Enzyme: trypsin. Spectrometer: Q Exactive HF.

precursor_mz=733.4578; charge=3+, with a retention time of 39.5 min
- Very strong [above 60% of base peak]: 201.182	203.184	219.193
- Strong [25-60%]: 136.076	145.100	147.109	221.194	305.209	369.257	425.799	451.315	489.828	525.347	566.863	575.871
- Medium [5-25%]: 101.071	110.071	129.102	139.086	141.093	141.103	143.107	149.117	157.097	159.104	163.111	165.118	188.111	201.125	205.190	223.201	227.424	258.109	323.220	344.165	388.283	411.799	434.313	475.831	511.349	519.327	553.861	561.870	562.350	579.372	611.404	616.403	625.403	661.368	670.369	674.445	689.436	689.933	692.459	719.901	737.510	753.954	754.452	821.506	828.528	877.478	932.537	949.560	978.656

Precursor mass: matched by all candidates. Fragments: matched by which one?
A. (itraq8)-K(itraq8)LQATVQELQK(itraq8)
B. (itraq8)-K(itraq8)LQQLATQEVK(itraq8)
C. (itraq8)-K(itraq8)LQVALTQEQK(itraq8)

(itraq8)-K(itraq8)LQATVQELQK(itraq8), labeled A.

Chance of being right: 0.99
What each peak is: 451.315: y1; 579.372: y2; 692.459: y3; 821.506: y4; 949.560: y5; 737.510: b1; 369.257: b1^2+; 425.799: b2^2+; 978.656: b3; 489.828: b3^2+; 525.347: b4^2+; 575.871: b5^2+; 625.403: b6^2+; 689.436: b7^2+; 753.954: b8^2+; 562.350: y2-17; 674.445: y3-18; 932.537: y5-17; 566.863: b5-18^2+; 616.403: b6-18^2+; 101.071: immonium Q; 305.209: whole tag; 689.933: b7^2+ 13C; 754.452: b8^2+ 13C